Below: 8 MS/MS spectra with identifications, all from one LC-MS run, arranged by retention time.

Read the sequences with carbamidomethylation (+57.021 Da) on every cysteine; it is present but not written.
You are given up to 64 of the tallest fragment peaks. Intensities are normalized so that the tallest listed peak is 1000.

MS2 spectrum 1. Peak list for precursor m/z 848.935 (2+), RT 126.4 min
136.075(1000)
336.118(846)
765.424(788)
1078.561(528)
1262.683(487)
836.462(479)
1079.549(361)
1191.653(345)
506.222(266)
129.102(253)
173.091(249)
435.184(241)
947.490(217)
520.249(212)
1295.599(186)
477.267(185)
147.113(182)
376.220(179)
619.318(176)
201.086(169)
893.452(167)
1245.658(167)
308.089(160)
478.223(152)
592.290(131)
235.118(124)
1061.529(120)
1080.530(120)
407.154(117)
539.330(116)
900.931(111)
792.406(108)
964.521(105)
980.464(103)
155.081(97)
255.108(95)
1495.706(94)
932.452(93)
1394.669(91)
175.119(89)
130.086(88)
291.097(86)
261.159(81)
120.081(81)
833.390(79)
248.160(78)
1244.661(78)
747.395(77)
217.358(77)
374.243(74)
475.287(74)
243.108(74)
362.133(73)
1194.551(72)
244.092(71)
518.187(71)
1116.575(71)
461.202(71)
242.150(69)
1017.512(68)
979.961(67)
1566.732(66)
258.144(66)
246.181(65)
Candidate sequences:
1. DGYVALNQAPEGHVVK, almost certain, 99%
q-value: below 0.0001; From protein: ATP-dependent RNA helicase (ddx1, F1R2L8); Species: Danio rerio; Neutral mass: 1695.855 Da
Assignments:
136.075(1000) [imm. Y]
336.118(846) [b3]
765.424(788) [y7]
1078.561(528) [y10]
1262.683(487) [y12]
836.462(479) [y8]
1079.549(361) [none]
1191.653(345) [y11]
506.222(266) [b5]
129.102(253) [y1-H2O]
173.091(249) [none]
435.184(241) [b4]
947.490(217) [y9-NH3]
520.249(212) [int(PEGHV)]
1295.599(186) [none]
477.267(185) [none]
147.113(182) [y1]
376.220(179) [none]
619.318(176) [int(PEGHVV)]
201.086(169) [none]
893.452(167) [none]
1245.658(167) [y12-NH3]
308.089(160) [none]
478.223(152) [none]
592.290(131) [none]
235.118(124) [none]
1061.529(120) [y10-NH3]
1080.530(120) [none]
407.154(117) [none]
539.330(116) [y5]
900.931(111) [none]
792.406(108) [none]
964.521(105) [y9]
980.464(103) [none]
155.081(97) [none]
255.108(95) [none]
1495.706(94) [none]
932.452(93) [b9]
1394.669(91) [none]
175.119(89) [none]
130.086(88) [y1-NH3]
291.097(86) [none]
261.159(81) [none]
120.081(81) [none]
833.390(79) [none]
248.160(78) [none]
1244.661(78) [none]
747.395(77) [none]
217.358(77) [none]
374.243(74) [none]
475.287(74) [none]
243.108(74) [int(NQ)]
362.133(73) [none]
1194.551(72) [none]
244.092(71) [none]
518.187(71) [none]
1116.575(71) [none]
461.202(71) [none]
242.150(69) [none]
1017.512(68) [none]
979.961(67) [none]
1566.732(66) [none]
258.144(66) [none]
246.181(65) [y2]
Further peaks fit a co-eluting peptide: AENGTISAPHATVTDGETSLDTQTK [z=3] - b2 201.086, y2 248.160, y3 376.220, y4 477.267, y5 592.290, y7 792.406, y8 893.452, y11 1194.551, y12 1295.599, y13 1394.669, y14 1495.706

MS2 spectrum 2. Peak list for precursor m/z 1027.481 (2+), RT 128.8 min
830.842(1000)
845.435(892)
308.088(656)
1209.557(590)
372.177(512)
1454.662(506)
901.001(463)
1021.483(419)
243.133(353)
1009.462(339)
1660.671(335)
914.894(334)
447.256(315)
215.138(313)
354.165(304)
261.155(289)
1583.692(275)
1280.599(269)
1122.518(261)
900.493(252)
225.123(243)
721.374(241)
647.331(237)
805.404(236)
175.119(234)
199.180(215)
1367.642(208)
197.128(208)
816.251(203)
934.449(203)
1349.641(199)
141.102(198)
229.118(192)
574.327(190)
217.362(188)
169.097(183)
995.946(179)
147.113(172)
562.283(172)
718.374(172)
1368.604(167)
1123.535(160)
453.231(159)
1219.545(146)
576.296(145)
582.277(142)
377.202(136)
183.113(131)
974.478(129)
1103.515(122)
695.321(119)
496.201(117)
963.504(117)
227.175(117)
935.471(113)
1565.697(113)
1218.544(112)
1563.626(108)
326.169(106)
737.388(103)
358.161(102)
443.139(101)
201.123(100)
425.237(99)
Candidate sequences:
1. ELEVESSASTSESAAESVNK, highly likely, 90%
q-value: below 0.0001; From protein: Zinc finger protein 638 isoform X1 (znf638, A0AC58G3M4); Species: Danio rerio; Neutral mass: 2052.947 Da
Assignments:
830.842(1000) [none]
845.435(892) [none]
308.088(656) [none]
1209.557(590) [y12]
372.177(512) [b3]
1454.662(506) [y15]
901.001(463) [none]
1021.483(419) [y10]
243.133(353) [b2]
1009.462(339) [none]
1660.671(335) [none]
914.894(334) [none]
447.256(315) [y4]
215.138(313) [a2]
354.165(304) [b3-H2O]
261.155(289) [y2]
1583.692(275) [y16]
1280.599(269) [y13]
1122.518(261) [y11]
900.493(252) [none]
225.123(243) [b2-H2O]
721.374(241) [none]
647.331(237) [y6]
805.404(236) [y8]
175.119(234) [none]
199.180(215) [none]
1367.642(208) [y14]
197.128(208) [none]
816.251(203) [none]
934.449(203) [y9]
1349.641(199) [none]
141.102(198) [none]
229.118(192) [int(EV)]
574.327(190) [none]
217.362(188) [none]
169.097(183) [none]
995.946(179) [none]
147.113(172) [y1]
562.283(172) [none]
718.374(172) [y7]
1368.604(167) [none]
1123.535(160) [none]
453.231(159) [b4-H2O]
1219.545(146) [none]
576.296(145) [y5]
582.277(142) [b5-H2O]
377.202(136) [none]
183.113(131) [none]
974.478(129) [none]
1103.515(122) [none]
695.321(119) [none]
496.201(117) [none]
963.504(117) [none]
227.175(117) [none]
935.471(113) [none]
1565.697(113) [y16-H2O]
1218.544(112) [none]
1563.626(108) [none]
326.169(106) [none]
737.388(103) [none]
358.161(102) [int(EVE)]
443.139(101) [none]
201.123(100) [int(EV-CO)]
425.237(99) [none]
Further peaks fit a co-eluting peptide: IIPAPDDDDEEPSGQVTEK [z=2] - b2 227.175, y3 377.202, y8 845.435, y9 974.478, y10 1103.515, y11 1218.544, y14 1563.626, y15 1660.671

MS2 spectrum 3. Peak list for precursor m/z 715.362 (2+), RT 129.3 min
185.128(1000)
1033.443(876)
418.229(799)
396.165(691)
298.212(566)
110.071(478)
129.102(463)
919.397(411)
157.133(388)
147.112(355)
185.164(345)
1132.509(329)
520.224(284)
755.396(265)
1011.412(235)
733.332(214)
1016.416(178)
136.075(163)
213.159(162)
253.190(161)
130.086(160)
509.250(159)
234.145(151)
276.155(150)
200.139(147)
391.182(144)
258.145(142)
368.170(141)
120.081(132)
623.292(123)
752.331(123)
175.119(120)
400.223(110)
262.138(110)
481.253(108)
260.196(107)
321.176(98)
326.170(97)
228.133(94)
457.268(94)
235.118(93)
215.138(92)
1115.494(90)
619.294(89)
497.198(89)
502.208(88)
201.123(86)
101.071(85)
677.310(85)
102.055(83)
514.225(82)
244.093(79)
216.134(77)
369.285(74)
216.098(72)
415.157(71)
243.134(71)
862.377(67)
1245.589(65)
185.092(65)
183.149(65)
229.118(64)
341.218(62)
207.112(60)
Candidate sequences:
1. LALVNGENVEDEK, almost certain, 99%
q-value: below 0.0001; From protein: Na(+)/H(+) exchange regulatory cofactor NHE-RF (nherf1a, Q7ZVX1); Species: Danio rerio; Neutral mass: 1428.709 Da
Assignments:
185.128(1000) [b2]
1033.443(876) [y9]
418.229(799) [none]
396.165(691) [none]
298.212(566) [b3]
110.071(478) [none]
129.102(463) [y1-H2O]
919.397(411) [y8]
157.133(388) [a2]
147.112(355) [y1]
185.164(345) [int(LV-CO)]
1132.509(329) [y10]
520.224(284) [y4]
755.396(265) [none]
1011.412(235) [none]
733.332(214) [y6]
1016.416(178) [y9-NH3]
136.075(163) [none]
213.159(162) [int(LV)]
253.190(161) [none]
130.086(160) [y1-NH3]
509.250(159) [none]
234.145(151) [none]
276.155(150) [y2]
200.139(147) [none]
391.182(144) [y3]
258.145(142) [y2-H2O]
368.170(141) [none]
120.081(132) [none]
623.292(123) [none]
752.331(123) [none]
175.119(120) [none]
400.223(110) [none]
262.138(110) [none]
481.253(108) [none]
260.196(107) [none]
321.176(98) [none]
326.170(97) [none]
228.133(94) [none]
457.268(94) [none]
235.118(93) [none]
215.138(92) [none]
1115.494(90) [none]
619.294(89) [y5]
497.198(89) [none]
502.208(88) [y4-H2O]
201.123(86) [int(VE-CO)]
101.071(85) [none]
677.310(85) [none]
102.055(83) [imm. E]
514.225(82) [none]
244.093(79) [int(EN)]
216.134(77) [none]
369.285(74) [none]
216.098(72) [int(EN-CO)]
415.157(71) [int(NGEN)]
243.134(71) [none]
862.377(67) [y7]
1245.589(65) [y11]
185.092(65) [none]
183.149(65) [none]
229.118(64) [int(VE)]
341.218(62) [none]
207.112(60) [none]

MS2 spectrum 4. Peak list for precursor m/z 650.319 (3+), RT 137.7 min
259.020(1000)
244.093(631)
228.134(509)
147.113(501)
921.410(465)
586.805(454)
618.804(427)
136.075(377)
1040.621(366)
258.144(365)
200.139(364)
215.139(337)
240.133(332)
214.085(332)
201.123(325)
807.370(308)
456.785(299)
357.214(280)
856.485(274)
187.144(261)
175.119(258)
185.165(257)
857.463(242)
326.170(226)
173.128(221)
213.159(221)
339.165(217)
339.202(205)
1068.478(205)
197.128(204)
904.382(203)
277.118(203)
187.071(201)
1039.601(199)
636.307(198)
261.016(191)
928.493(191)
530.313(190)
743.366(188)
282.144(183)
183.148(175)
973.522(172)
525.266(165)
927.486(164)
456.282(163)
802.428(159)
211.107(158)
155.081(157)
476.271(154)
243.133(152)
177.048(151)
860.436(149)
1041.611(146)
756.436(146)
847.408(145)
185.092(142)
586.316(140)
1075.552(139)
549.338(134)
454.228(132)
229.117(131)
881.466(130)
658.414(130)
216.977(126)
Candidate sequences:
1. EKVPLDQAFNGNCSLEK, almost certain, 99%
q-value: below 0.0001; From protein: NADH dehydrogenase [ubiquinone] 1 alpha subcomplex subunit 10, mitochondrial (ndufa10, Q6PBM0); Species: Danio rerio; Neutral mass: 1947.935 Da
Assignments:
259.020(1000) [none]
244.093(631) [none]
228.134(509) [none]
147.113(501) [y1]
921.410(465) [y8]
586.805(454) [none]
618.804(427) [none]
136.075(377) [none]
1040.621(366) [none]
258.144(365) [b2]
200.139(364) [none]
215.139(337) [none]
240.133(332) [b2-H2O]
214.085(332) [none]
201.123(325) [none]
807.370(308) [y7]
456.785(299) [none]
357.214(280) [b3]
856.485(274) [none]
187.144(261) [none]
175.119(258) [none]
185.165(257) [none]
857.463(242) [none]
326.170(226) [int(PLD)]
173.128(221) [none]
213.159(221) [none]
339.165(217) [none]
339.202(205) [b3-H2O]
1068.478(205) [y9]
197.128(204) [none]
904.382(203) [y8-NH3]
277.118(203) [none]
187.071(201) [none]
1039.601(199) [none]
636.307(198) [y5]
261.016(191) [none]
928.493(191) [none]
530.313(190) [none]
743.366(188) [none]
282.144(183) [none]
183.148(175) [none]
973.522(172) [none]
525.266(165) [int(PLDQA)]
927.486(164) [none]
456.282(163) [none]
802.428(159) [none]
211.107(158) [none]
155.081(157) [none]
476.271(154) [y4]
243.133(152) [none]
177.048(151) [none]
860.436(149) [none]
1041.611(146) [none]
756.436(146) [none]
847.408(145) [none]
185.092(142) [none]
586.316(140) [none]
1075.552(139) [none]
549.338(134) [b5-H2O]
454.228(132) [int(PLDQ)]
229.117(131) [none]
881.466(130) [b8]
658.414(130) [none]
216.977(126) [none]

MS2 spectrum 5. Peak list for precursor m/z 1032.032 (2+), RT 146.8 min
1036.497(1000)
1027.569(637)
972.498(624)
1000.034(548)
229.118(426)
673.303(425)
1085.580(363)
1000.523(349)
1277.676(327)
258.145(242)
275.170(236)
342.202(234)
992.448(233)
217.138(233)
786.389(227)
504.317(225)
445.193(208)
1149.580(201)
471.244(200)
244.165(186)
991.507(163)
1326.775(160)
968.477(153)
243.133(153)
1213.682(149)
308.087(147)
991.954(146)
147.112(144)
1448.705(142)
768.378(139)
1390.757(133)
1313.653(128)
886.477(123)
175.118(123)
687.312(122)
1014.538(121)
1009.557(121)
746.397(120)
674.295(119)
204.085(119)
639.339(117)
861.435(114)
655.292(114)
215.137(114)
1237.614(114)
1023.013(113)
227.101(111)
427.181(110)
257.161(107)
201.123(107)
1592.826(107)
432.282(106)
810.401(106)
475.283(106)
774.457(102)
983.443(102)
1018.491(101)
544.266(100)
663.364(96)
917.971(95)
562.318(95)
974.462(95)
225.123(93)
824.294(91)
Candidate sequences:
1. VELESDIKLPEM(+15.99)TSSIQK, almost certain, 99%
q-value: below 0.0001; From protein: Apolipoprotein Bb, tandem duplicate 1 isoform X1 (apobb.1, A0A8M2B7H0); Species: Danio rerio; Neutral mass: 2062.049 Da
Assignments:
1036.497(1000) [y9]
1027.569(637) [b9]
972.498(624) [y9-CH4SO]
1000.034(548) [precursor-CH4SO²⁺]
229.118(426) [b2]
673.303(425) [b6]
1085.580(363) [y10-CH4SO]
1000.523(349) [none]
1277.676(327) [y11]
258.145(242) [y2-NH3]
275.170(236) [y2]
342.202(234) [b3]
992.448(233) [none]
217.138(233) [none]
786.389(227) [b7]
504.317(225) [none]
445.193(208) [int(LESD)]
1149.580(201) [y10]
471.244(200) [b4]
244.165(186) [none]
991.507(163) [none]
1326.775(160) [none]
968.477(153) [none]
243.133(153) [int(EL)]
1213.682(149) [y11-CH4SO]
308.087(147) [none]
991.954(146) [none]
147.112(144) [y1]
1448.705(142) [none]
768.378(139) [b7-H2O]
1390.757(133) [y12]
1313.653(128) [none]
886.477(123) [none]
175.118(123) [none]
687.312(122) [none]
1014.538(121) [none]
1009.557(121) [b9-H2O]
746.397(120) [none]
674.295(119) [none]
204.085(119) [none]
639.339(117) [y11²⁺]
861.435(114) [y15²⁺]
655.292(114) [b6-H2O]
215.137(114) [int(EL-CO)]
1237.614(114) [none]
1023.013(113) [precursor-H2O²⁺]
227.101(111) [int(PE)]
427.181(110) [none]
257.161(107) [y2-H2O]
201.123(107) [a2]
1592.826(107) [y14]
432.282(106) [none]
810.401(106) [y7]
475.283(106) [y4]
774.457(102) [none]
983.443(102) [none]
1018.491(101) [y9-H2O]
544.266(100) [none]
663.364(96) [y6]
917.971(95) [y16²⁺]
562.318(95) [y5]
974.462(95) [none]
225.123(93) [int(EL-H2O)]
824.294(91) [none]

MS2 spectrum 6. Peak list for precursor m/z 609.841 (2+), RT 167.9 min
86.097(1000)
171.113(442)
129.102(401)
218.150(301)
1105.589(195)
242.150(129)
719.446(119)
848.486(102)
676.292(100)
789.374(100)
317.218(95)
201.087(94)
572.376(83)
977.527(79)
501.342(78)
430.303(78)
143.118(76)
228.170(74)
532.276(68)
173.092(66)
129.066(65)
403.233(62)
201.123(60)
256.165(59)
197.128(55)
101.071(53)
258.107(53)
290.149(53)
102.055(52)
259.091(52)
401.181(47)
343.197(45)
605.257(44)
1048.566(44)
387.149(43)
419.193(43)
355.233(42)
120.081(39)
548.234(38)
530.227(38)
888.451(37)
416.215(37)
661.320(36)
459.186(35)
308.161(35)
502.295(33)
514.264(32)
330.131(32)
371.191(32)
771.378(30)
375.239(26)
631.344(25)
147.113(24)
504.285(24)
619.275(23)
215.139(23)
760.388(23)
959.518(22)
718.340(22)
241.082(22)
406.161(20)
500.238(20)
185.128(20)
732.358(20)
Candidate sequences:
1. IGAEEFAALVKA, almost certain, 99%
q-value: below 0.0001; From protein: Parvalbumin (pvalb1, Q804W0); Species: Danio rerio; Neutral mass: 1217.667 Da
Assignments:
86.097(1000) [imm. L/I]
171.113(442) [b2]
129.102(401) [none]
218.150(301) [y2]
1105.589(195) [y11]
242.150(129) [b3]
719.446(119) [y7]
848.486(102) [y8]
676.292(100) [none]
789.374(100) [b8]
317.218(95) [y3]
201.087(94) [int(AE)]
572.376(83) [y6]
977.527(79) [y9]
501.342(78) [y5]
430.303(78) [y4]
143.118(76) [a2]
228.170(74) [int(VK)]
532.276(68) [none]
173.092(66) [int(AE-CO)]
129.066(65) [int(GA)]
403.233(62) [int(FAAL)]
201.123(60) [y2-NH3]
256.165(59) [int(AAL)]
197.128(55) [none]
101.071(53) [int(GA-CO)]
258.107(53) [int(GAE)]
290.149(53) [int(FAA)]
102.055(52) [imm. E]
259.091(52) [int(EE)]
401.181(47) [none]
343.197(45) [a4]
605.257(44) [none]
1048.566(44) [y10]
387.149(43) [int(GAEE)]
419.193(43) [int(EFAA)]
355.233(42) [int(AALV)]
120.081(39) [imm. F]
548.234(38) [none]
530.227(38) [none]
888.451(37) [none]
416.215(37) [none]
661.320(36) [none]
459.186(35) [none]
308.161(35) [none]
502.295(33) [none]
514.264(32) [none]
330.131(32) [int(AEE)]
371.191(32) [b4]
771.378(30) [none]
375.239(26) [none]
631.344(25) [none]
147.113(24) [none]
504.285(24) [none]
619.275(23) [none]
215.139(23) [none]
760.388(23) [none]
959.518(22) [y9-H2O]
718.340(22) [b7]
241.082(22) [int(EE-H2O)]
406.161(20) [int(EEF)]
500.238(20) [b5]
185.128(20) [int(AL)]
732.358(20) [none]

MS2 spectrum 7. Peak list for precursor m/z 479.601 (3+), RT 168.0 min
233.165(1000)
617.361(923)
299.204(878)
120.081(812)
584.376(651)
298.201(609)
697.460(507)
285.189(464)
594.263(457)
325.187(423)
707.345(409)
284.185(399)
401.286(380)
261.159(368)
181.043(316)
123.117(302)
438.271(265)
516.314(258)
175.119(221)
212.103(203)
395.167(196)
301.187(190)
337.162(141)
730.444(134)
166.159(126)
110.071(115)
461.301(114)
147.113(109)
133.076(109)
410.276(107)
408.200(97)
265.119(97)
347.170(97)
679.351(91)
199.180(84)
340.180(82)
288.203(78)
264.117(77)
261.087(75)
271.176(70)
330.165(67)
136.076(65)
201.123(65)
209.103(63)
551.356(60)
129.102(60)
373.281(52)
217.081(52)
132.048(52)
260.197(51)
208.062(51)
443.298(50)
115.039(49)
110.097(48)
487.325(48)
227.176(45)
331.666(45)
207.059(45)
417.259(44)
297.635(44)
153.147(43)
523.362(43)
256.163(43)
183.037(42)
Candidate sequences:
1. AQHAADIITDLLR, almost certain, 99%
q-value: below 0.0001; From protein: Far upstream element-binding protein 1 isoform X1 (fubp1, A0AB32TXQ2); Species: Danio rerio; Neutral mass: 1435.781 Da
Assignments:
233.165(1000) [none]
617.361(923) [y5]
299.204(878) [none]
120.081(812) [none]
584.376(651) [none]
298.201(609) [none]
697.460(507) [none]
285.189(464) [none]
594.263(457) [b6]
325.187(423) [none]
707.345(409) [b7]
284.185(399) [none]
401.286(380) [y3]
261.159(368) [none]
181.043(316) [none]
123.117(302) [none]
438.271(265) [none]
516.314(258) [y4]
175.119(221) [y1]
212.103(203) [none]
395.167(196) [int(HAAD)]
301.187(190) [none]
337.162(141) [b3]
730.444(134) [y6]
166.159(126) [none]
110.071(115) [imm. H]
461.301(114) [none]
147.113(109) [none]
133.076(109) [none]
410.276(107) [none]
408.200(97) [b4]
265.119(97) [none]
347.170(97) [none]
679.351(91) [a7]
199.180(84) [none]
340.180(82) [none]
288.203(78) [y2]
264.117(77) [none]
261.087(75) [none]
271.176(70) [y2-NH3]
330.165(67) [int(ITD)]
136.076(65) [none]
201.123(65) [none]
209.103(63) [none]
551.356(60) [none]
129.102(60) [none]
373.281(52) [none]
217.081(52) [none]
132.048(52) [none]
260.197(51) [none]
208.062(51) [none]
443.298(50) [none]
115.039(49) [none]
110.097(48) [none]
487.325(48) [none]
227.176(45) [none]
331.666(45) [none]
207.059(45) [none]
417.259(44) [none]
297.635(44) [b6²⁺]
153.147(43) [none]
523.362(43) [none]
256.163(43) [none]
183.037(42) [none]

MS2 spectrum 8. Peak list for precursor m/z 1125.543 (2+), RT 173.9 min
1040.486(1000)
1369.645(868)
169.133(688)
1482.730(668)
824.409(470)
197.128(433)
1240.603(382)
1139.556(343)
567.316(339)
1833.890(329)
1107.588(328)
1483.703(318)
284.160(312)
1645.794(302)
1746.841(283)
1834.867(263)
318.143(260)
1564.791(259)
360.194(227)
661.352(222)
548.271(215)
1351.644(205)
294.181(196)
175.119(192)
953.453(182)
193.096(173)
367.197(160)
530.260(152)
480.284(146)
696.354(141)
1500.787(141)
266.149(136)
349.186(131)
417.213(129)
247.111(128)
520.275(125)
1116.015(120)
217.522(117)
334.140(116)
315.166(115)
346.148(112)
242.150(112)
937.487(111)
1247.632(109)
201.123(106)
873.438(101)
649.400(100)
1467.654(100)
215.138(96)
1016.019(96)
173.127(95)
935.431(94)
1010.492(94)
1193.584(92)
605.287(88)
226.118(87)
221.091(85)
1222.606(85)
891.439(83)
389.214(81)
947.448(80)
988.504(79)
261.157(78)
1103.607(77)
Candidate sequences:
1. GYPVSTYIETVSEGAESSVFK, almost certain, 99%
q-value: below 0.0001; From protein: Villin-1 (vil1, F1QVU3); Species: Danio rerio; Neutral mass: 2249.071 Da
Assignments:
1040.486(1000) [y10]
1369.645(868) [y13]
169.133(688) [int(PV-CO)]
1482.730(668) [y14]
824.409(470) [y8]
197.128(433) [int(PV)]
1240.603(382) [y12]
1139.556(343) [y11]
567.316(339) [y5]
1833.890(329) [y17]
1107.588(328) [none]
1483.703(318) [b14]
284.160(312) [int(PVS)]
1645.794(302) [y15]
1746.841(283) [y16]
1834.867(263) [none]
318.143(260) [b3]
1564.791(259) [none]
360.194(227) [int(YPV)]
661.352(222) [int(PVSTYI)]
548.271(215) [int(PVSTY)]
1351.644(205) [y13-H2O]
294.181(196) [y2]
175.119(192) [none]
953.453(182) [y9]
193.096(173) [a2]
367.197(160) [none]
530.260(152) [none]
480.284(146) [y4]
696.354(141) [y6]
1500.787(141) [none]
266.149(136) [int(PVS-H2O)]
349.186(131) [none]
417.213(129) [b4]
247.111(128) [none]
520.275(125) [none]
1116.015(120) [none]
217.522(117) [none]
334.140(116) [none]
315.166(115) [none]
346.148(112) [none]
242.150(112) [none]
937.487(111) [none]
1247.632(109) [none]
201.123(106) [int(TV)]
873.438(101) [none]
649.400(100) [none]
1467.654(100) [none]
215.138(96) [none]
1016.019(96) [none]
173.127(95) [int(TV-CO)]
935.431(94) [y9-H2O]
1010.492(94) [b9]
1193.584(92) [none]
605.287(88) [b6]
226.118(87) [none]
221.091(85) [b2]
1222.606(85) [y12-H2O]
891.439(83) [none]
389.214(81) [none]
947.448(80) [none]
988.504(79) [none]
261.157(78) [none]
1103.607(77) [none]

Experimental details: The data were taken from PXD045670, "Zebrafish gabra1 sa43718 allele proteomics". Sample species: Danio rerio. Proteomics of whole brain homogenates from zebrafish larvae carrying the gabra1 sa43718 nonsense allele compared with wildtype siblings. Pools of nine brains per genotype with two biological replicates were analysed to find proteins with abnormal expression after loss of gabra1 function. Sample details: material: whole brain homogenate. The enzyme used for digestion was trypsin. Spectra from Q Exactive.